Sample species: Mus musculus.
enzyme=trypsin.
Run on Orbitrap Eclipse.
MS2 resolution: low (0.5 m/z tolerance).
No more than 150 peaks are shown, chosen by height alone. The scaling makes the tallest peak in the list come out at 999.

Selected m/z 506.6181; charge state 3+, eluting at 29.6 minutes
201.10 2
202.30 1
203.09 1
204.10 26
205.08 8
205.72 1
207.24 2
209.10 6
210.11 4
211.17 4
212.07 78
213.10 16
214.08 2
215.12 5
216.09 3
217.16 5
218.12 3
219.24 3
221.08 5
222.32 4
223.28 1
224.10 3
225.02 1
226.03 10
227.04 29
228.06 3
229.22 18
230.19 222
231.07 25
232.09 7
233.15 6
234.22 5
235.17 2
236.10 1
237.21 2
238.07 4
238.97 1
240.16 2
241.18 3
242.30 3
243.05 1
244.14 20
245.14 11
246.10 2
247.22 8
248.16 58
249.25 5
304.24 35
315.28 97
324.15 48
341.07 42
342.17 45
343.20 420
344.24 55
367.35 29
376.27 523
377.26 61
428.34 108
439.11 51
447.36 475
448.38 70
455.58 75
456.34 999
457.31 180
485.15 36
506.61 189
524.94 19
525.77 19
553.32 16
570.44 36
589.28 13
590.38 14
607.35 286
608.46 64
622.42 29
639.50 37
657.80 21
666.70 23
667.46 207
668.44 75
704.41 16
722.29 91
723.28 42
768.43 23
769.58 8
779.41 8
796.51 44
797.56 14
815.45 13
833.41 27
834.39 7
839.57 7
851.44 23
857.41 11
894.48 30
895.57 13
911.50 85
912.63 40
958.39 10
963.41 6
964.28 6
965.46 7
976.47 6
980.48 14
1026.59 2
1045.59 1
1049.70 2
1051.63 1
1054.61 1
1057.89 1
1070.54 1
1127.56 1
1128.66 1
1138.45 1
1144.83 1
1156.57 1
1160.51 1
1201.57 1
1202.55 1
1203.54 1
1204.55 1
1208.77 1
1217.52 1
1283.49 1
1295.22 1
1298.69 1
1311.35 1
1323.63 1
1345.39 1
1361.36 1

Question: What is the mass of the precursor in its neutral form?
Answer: Using (m/z − 1.00728) × 3, the mass is 1516.832 Da.

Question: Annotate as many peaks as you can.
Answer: 376.27 -> y1 +K[+229.1629]; 447.36 -> y2 +A; 607.35 -> y3 +C[+57.0215]; 304.24 -> y3(2+); 722.29 -> y4 +D; 851.44 -> y5 +E; 343.20 -> b1 +[+229.1629]-L; 667.46 -> b4 +LPN; 796.51 -> b5 +E; 911.50 -> b6 +D; 833.41 -> y5-H2O; 894.48 -> b6-NH3; 315.28 -> a1; 428.34 -> a2; 456.34 -> b2 or b6(2+); 377.26 -> y1+i; 448.38 -> y2+i; 608.46 -> y3+i; 668.44 -> b4+i; 723.28 -> y4+i; 797.56 -> b5+i; 834.39 -> y5-H2O+i; 895.57 -> b6-NH3+i; 912.63 -> b6+i

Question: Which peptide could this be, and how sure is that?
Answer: [+229.1629]-LLPNEDC[+57.0215]AK[+229.1629]
Confidence: 99%

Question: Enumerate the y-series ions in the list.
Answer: y1, y2, y3, y4 and y5.

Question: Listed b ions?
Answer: b1, b4, b5 and b6.

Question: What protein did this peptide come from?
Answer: Kallikrein 1-related peptidase b3 (Klk1b3, P00756), residues 178 to 186 (not unique: other genes encoding it, 2).